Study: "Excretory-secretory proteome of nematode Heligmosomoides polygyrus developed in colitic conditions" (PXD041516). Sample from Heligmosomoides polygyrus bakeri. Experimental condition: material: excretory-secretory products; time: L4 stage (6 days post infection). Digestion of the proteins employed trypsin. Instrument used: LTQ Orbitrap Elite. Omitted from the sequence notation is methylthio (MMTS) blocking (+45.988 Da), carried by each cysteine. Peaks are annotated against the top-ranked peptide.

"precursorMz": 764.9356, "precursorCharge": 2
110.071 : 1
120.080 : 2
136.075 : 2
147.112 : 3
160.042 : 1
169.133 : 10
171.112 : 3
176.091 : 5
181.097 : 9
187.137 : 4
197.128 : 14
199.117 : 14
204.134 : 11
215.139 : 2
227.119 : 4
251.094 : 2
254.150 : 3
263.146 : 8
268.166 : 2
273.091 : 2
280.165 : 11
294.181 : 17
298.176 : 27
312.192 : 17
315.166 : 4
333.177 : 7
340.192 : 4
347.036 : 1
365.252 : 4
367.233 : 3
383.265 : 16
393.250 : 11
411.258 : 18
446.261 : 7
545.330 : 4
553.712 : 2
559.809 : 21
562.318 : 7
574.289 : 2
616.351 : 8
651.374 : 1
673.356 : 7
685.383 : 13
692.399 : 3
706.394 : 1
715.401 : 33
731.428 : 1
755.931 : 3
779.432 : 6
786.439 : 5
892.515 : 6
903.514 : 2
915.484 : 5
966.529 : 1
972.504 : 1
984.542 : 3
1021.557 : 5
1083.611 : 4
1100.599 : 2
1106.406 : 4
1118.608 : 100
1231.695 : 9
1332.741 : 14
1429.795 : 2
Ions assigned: 147.112 [y1 +K], 204.134 [y2 +G], 333.177 [y3 +E], 446.261 [y4 +I], 545.330 [y5 +V], 692.399 [y6 +F], 779.432 [y7 +S], 892.515 [y8 +L], 1021.557 [y9 +E], 1118.608 [y10 +P], 559.809 [y10²⁺], 1231.695 [y11 +L], 616.351 [y11²⁺], 1332.741 [y12 +T], 1429.795 [y13 +P], 715.401 [y13²⁺], 197.128 [b2 +VP], 298.176 [b3 +T], 411.258 [b4 +L], 984.542 [b9], 1083.611 [b10 +V], 315.166 [y3-H2O], 1100.599 [y10-H2O], 706.394 [y13-H2O²⁺], 280.165 [b3-H2O], 393.250 [b4-H2O], 966.529 [b9-H2O], 169.133 [a2], 383.265 [a4], 755.931 [p-H2O²⁺], 215.139 [int(TL)], 294.181 [int(PTL-H2O)], 312.192 [int(PTL)], 574.289 [int(PELSF)], 651.374 [int(PTLPEL)], 673.356 [int(PELSFV)], 120.080 [imm F]
Candidate: VPTLPELSFVIEGK (firm, 99%)
Chemical formula: C72H117N15O21; Precursor error: +1.2 ppm; Intensity explained: 79%; Cleavages seen: 13 of 13; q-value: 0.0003; Protein match: Peptidase A1 domain-containing protein (HPBE_LOCUS18140, A0A183G8F2); Location: 97-110